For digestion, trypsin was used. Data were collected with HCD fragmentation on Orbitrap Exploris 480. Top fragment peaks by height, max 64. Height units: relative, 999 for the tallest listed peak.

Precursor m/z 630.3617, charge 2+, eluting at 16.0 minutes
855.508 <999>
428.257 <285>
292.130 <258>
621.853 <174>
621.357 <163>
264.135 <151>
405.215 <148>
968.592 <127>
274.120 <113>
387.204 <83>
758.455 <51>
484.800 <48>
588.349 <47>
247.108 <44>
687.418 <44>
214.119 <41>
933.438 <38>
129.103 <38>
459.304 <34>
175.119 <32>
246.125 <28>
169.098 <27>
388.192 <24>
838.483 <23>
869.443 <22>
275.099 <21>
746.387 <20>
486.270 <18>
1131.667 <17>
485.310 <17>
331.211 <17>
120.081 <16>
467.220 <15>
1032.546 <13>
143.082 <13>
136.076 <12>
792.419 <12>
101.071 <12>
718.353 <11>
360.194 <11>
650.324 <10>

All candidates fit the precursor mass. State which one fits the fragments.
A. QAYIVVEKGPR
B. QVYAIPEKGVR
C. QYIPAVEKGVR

Option C: QYIPAVEKGVR. How many b and y ions does each candidate match? 2 for A, 5 for B and 12 for C.

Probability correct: 99%
Peak identities: 855.508 is y8; 428.257 is y8++; 292.130 is b2; 621.853 is parent-NH3++; 621.357 is parent-H2O++; 264.135 is a2; 405.215 is b3; 968.592 is y9; 274.120 is b2-H2O; 387.204 is b3-H2O; 758.455 is y7; 484.800 is y9++; 588.349 is y5; 687.418 is y6; 459.304 is y4; 175.119 is y1; 169.098 is int. PA; 388.192 is b3-NH3; 838.483 is y8-NH3; 331.211 is y3; 136.076 is imm(Y); 101.071 is a1